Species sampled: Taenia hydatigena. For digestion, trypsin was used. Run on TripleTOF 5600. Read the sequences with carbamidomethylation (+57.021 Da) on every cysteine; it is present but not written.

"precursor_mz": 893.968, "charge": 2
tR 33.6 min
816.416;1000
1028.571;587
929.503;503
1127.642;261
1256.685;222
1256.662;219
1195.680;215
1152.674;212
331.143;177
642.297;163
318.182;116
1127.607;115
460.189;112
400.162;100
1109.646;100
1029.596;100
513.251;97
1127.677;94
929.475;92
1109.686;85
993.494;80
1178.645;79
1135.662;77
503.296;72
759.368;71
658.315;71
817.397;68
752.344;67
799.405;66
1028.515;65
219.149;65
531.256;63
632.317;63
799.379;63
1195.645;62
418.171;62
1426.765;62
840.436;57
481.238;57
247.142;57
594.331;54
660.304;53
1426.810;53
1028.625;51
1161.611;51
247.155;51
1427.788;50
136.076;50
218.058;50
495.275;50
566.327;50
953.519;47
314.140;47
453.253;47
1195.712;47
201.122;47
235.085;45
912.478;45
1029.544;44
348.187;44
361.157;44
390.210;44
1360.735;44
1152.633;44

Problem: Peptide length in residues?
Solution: 17 residues in total.

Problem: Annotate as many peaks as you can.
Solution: {"201.122": "b2", "218.058": "internal-CG", "331.143": "internal-ICG", "361.157": "b3", "390.210": "y4", "400.162": "b4-H2O", "418.171": "b4", "460.189": "internal-CGLE", "503.296": "y5", "513.251": "b5-H2O", "531.256": "b5", "642.297": "b6-H2O", "660.304": "b6", "759.368": "b7", "799.405": "y8-NH3", "816.416": "y8", "840.436": "b8-H2O", "912.478": "y9-NH3", "929.503": "y9", "953.519": "b9-H2O", "1028.571": "y10", "1109.646": "y11-H2O", "1127.642": "y11", "1256.685": "y12", "1426.810": "y14"}

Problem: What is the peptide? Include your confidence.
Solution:
1. SICGLEVVLPSEIGGTR, 99%

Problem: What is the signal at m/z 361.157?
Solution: Peak m/z 361.157 -> b3: the first 3 residues (SIC), charge 1+.

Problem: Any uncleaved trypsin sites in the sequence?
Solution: Zero missed sites.